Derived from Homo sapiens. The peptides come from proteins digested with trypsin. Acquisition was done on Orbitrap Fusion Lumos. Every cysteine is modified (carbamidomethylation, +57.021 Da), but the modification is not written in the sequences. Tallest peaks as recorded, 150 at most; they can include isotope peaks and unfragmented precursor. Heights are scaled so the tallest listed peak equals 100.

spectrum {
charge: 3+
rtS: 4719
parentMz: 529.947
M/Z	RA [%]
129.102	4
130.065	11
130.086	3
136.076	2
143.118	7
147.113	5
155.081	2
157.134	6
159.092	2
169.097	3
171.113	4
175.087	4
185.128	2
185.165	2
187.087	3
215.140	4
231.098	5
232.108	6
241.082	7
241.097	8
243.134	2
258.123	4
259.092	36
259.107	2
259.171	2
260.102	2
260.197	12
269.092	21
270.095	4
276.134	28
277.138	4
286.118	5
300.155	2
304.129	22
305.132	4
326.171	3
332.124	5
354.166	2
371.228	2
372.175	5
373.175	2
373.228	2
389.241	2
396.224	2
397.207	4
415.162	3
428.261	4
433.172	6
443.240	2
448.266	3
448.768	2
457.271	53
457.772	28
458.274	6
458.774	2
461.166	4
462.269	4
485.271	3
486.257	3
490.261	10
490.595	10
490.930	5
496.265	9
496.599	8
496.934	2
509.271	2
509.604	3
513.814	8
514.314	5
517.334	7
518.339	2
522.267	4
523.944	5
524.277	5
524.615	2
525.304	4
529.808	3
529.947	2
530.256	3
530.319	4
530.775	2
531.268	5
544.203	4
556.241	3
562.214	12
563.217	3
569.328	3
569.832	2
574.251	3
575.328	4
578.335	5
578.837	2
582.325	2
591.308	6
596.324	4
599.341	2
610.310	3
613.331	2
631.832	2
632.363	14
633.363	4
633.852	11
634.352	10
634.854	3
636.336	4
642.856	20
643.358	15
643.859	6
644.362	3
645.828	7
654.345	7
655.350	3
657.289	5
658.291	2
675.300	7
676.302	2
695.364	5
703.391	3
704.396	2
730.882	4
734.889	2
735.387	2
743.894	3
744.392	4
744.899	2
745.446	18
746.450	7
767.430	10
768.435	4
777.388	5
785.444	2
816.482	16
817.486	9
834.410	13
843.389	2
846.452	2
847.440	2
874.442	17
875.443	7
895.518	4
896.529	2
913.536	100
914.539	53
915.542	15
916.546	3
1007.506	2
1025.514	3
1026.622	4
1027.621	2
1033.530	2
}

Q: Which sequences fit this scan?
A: TW[+15.9949]EEIPALDKELK
Certainty: 0.90

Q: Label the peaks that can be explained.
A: y1-H2O (129.102) | y1-NH3 (130.086) | y1 (147.113) | int(AL-CO) (157.134) | immonium W (159.092) | int(PA) (169.097) | int(AL) (185.128) | int(EI-CO) (215.140) | int(EE-CO) (231.098) | int(EE-H2O) (241.082) | int(EI) (243.134) | int(EE) (259.092) | y4^2 (259.171) | y2 (260.197) | a2 (276.134) | a2+i (277.138) | b2-H2O (286.118) | int(ALD) (300.155) | b2 (304.129) | b2+i (305.132) | int(W[+15.9949]E) (332.124) | int(EEI-H2O) (354.166) | y3-H2O (371.228) | int(EEI) (372.175) | int(DKE) (373.175) | y6^2 (373.228) | y3 (389.241) | int(PALD) (397.207) | b3-H2O (415.162) | b3 (433.172) | y8-H2O^2 (448.266) | y8-H2O^2+i (448.768) | y8^2 (457.271) | y8^2+i (457.772) | y8^2+2i (458.274) | y8^2+3i (458.774) | int(W[+15.9949]EE) (461.166) | int(LDKE) (486.257) | y12^3 (496.265) | y12^3+i (496.599) | y12^3+2i (496.934) | y9^2 (513.814) | y9^2+i (514.314) | y4 (517.334) | y4+i (518.339) | prec-H2O^3 (523.944) | prec-H2O^3+i (524.277) | prec-H2O^3+2i (524.615) | int(PALDK) (525.304) | prec^3 (529.947) | b4-H2O (544.203) | b4 (562.214) | b4+i (563.217) | y10-H2O^2 (569.328) | y10-H2O^2+i (569.832) | int(W[+15.9949]EEI) (574.251) | y10^2 (578.335) | y10^2+i (578.837) | y5 (632.363) | y5+i (633.363) | y11-H2O^2 (633.852) | y11-H2O^2+i (634.352) | y11-H2O^2+2i (634.854) | y11^2 (642.856) | y11^2+i (643.358) | y11^2+2i (643.859) | y11^2+3i (644.362) | int(PALDKE) (654.345) | int(PALDKE)+i (655.350) | b5-H2O (657.289) | b5-H2O+i (658.291) | b5 (675.300) | b5+i (676.302) | y12-H2O^2 (734.889) | y12-NH3^2 (735.387) | y12^2 (743.894) | y12^2+i (744.392) | y12^2+2i (744.899) | y6 (745.446) | y6+i (746.450) | y7 (816.482) | y7+i (817.486) | b7 (843.389) | y8-H2O (895.518) | y8-H2O+i (896.529) | y8 (913.536) | y8+i (914.539) | y8+2i (915.542) | y8+3i (916.546) | y9 (1026.622) | y9+i (1027.621)